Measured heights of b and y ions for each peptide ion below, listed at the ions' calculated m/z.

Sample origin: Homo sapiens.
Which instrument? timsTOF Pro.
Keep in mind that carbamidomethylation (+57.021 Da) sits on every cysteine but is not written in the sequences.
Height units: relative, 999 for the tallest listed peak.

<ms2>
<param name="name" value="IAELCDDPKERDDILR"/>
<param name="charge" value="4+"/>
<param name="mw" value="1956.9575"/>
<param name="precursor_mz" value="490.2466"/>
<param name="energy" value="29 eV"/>
<mz>314.171 401.287 516.314 522.793 571.320 587.286 628.833 631.341 686.347 766.362 822.904</mz>
<intensity>400 437 416 870 795 96 279 337 699 999 358</intensity>
<annotation>"b3" "y3" "y4" "y8++" "y9++" "b5" "y10++" "y5" "y11++" "y12++" "y13++"</annotation>
</ms2>

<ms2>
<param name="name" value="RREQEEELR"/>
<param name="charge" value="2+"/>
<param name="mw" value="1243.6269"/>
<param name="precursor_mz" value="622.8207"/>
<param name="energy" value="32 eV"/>
<mz>417.246 442.252 546.288 570.311 675.331 803.389 932.432</mz>
<intensity>622 884 699 983 999 615 630</intensity>
<annotation>"y3" "b3" "y4" "b4" "y5" "y6" "y7"</annotation>
</ms2>

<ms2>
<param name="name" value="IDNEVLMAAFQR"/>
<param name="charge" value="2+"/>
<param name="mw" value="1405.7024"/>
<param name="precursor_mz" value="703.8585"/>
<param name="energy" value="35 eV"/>
<mz>343.161 450.246 472.204 521.283 571.272 592.320 684.356 723.361 815.397 836.445 886.434 935.513 957.471 1064.556 1178.599 1293.626</mz>
<intensity>213 485 381 247 475 237 465 999 326 944 104 455 267 232 134 277</intensity>
<annotation>"b3" "y3" "b4" "y4" "b5" "y5" "b6" "y6" "b7" "y7" "b8" "y8" "b9" "y9" "y10" "y11"</annotation>
</ms2>

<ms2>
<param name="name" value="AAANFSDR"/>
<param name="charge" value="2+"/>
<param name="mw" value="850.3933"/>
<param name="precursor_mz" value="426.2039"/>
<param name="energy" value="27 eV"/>
<mz>214.119 377.178 524.246 638.289 709.326 780.363</mz>
<intensity>399 432 716 999 788 423</intensity>
<annotation>"b3" "y3" "y4" "y5" "y6" "y7"</annotation>
</ms2>

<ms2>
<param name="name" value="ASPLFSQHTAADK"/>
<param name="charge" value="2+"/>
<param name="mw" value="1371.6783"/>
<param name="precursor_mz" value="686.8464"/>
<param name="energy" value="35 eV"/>
<mz>262.140 333.177 369.213 404.214 505.262 516.282 603.314 642.321 770.379 857.411 1004.480 1117.564 1214.616</mz>
<intensity>999 478 369 733 569 642 751 599 424 375 484 236 139</intensity>
<annotation>"y2" "y3" "b4" "y4" "y5" "b5" "b6" "y6" "y7" "y8" "y9" "y10" "y11"</annotation>
</ms2>

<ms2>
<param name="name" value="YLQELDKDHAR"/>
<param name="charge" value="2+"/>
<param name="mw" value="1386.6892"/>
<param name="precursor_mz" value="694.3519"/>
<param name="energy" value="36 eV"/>
<mz>246.156 383.215 498.242 534.256 626.337 741.364 854.448 890.462 983.490 1111.549</mz>
<intensity>999 561 547 637 698 410 479 322 280 322</intensity>
<annotation>"y2" "y3" "y4" "b4" "y5" "y6" "y7" "b7" "y8" "y9"</annotation>
</ms2>

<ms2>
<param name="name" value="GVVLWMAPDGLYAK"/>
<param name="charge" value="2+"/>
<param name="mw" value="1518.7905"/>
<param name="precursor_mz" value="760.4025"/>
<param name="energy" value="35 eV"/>
<mz>256.166 369.250 551.319 686.369 763.398 834.436 965.476 1139.592 1151.555 1264.639</mz>
<intensity>886 540 403 556 516 999 516 234 516 298</intensity>
<annotation>"b3" "b4" "y5" "b6" "y7" "y8" "y9" "b11" "y10" "y11"</annotation>
</ms2>

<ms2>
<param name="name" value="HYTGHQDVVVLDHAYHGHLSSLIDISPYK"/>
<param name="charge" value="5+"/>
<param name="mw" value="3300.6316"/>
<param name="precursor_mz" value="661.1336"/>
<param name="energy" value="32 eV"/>
<mz>301.130 407.229 420.175 459.199 469.709 494.261 519.244 596.258 607.345 722.372 751.363 835.456 865.449 938.411 965.453 1035.572 1122.604 1234.099 1289.669</mz>
<intensity>382 370 746 438 550 556 118 808 517 382 589 387 393 623 331 146 376 999 309</intensity>
<annotation>"b2" "y3" "b7++" "b4" "b8++" "y4" "b9++" "b5" "y5" "y6" "b13++" "y7" "y15++" "b8" "b17++" "y9" "y10" "b22++" "y23++"</annotation>
</ms2>

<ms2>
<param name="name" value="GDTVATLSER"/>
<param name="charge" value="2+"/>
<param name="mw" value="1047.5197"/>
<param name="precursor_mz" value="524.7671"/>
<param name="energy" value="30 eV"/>
<mz>274.103 391.194 504.278 605.325 658.341 676.362 775.431</mz>
<intensity>336 223 433 394 323 999 333</intensity>
<annotation>"b3" "y3" "y4" "y5" "b7" "y6" "y7"</annotation>
</ms2>

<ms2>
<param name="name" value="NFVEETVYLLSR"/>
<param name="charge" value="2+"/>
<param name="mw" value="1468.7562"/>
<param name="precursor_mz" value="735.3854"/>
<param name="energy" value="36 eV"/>
<mz>361.187 651.382 851.499 980.541 1109.584 1208.652</mz>
<intensity>674 999 848 848 558 581</intensity>
<annotation>"b3" "y5" "y7" "y8" "y9" "y10"</annotation>
</ms2>

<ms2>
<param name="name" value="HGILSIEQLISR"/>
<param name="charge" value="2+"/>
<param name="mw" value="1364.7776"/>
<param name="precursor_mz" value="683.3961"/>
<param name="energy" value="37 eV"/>
<mz>308.172 421.256 488.319 508.288 616.378 621.372 745.420 750.414 858.504 878.473 945.536 1058.620 1171.704 1228.726</mz>
<intensity>271 211 155 301 435 215 267 228 215 233 999 586 194 375</intensity>
<annotation>"b3" "b4" "y4" "b5" "y5" "b6" "y6" "b7" "y7" "b8" "y8" "y9" "y10" "y11"</annotation>
</ms2>

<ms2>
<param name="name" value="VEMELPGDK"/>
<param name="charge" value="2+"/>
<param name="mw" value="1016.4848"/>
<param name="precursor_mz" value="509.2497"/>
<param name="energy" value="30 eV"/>
<mz>229.118 262.140 319.161 360.159 416.214 489.201 529.298 658.341 789.381 918.424</mz>
<intensity>166 392 286 339 999 233 516 487 759 533</intensity>
<annotation>"b2" "y2" "y3" "b3" "y4" "b4" "y5" "y6" "y7" "y8"</annotation>
</ms2>